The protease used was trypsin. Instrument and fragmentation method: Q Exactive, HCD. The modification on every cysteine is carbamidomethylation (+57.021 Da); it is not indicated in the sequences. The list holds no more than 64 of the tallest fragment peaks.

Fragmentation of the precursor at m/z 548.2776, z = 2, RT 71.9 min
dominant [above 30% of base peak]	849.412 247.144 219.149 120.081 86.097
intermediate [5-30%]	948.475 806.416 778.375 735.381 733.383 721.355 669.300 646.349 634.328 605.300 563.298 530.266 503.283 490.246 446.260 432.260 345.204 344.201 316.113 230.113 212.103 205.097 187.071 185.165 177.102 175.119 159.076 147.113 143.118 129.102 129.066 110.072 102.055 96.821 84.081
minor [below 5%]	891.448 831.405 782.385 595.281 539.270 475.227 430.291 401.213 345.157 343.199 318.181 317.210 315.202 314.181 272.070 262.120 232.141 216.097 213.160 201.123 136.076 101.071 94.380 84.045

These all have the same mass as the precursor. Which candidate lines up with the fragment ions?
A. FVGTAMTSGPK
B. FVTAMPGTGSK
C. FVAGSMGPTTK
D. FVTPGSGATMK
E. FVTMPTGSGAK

Selected: C, FVAGSMGPTTK. A count of matched b and y ions gives 4 for A, 4 for B, 10 for C, 4 for D and 4 for E.

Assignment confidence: 0.99
Explained peaks: 84.08 is imm(K-17); 101.07 is internal AG-28; 120.08 is imm(F); 129.07 is internal AG; 129.10 is y1-18; 147.11 is y1; 216.10 is internal AGS; 219.15 is a2; 247.14 is b2; 318.18 is b3; 446.26 is y4; 503.28 is y5; 539.27 is prec-18^2+; 634.33 is y6; 721.36 is y7; 778.38 is y8; 831.41 is y9-18; 849.41 is y9; 948.48 is y10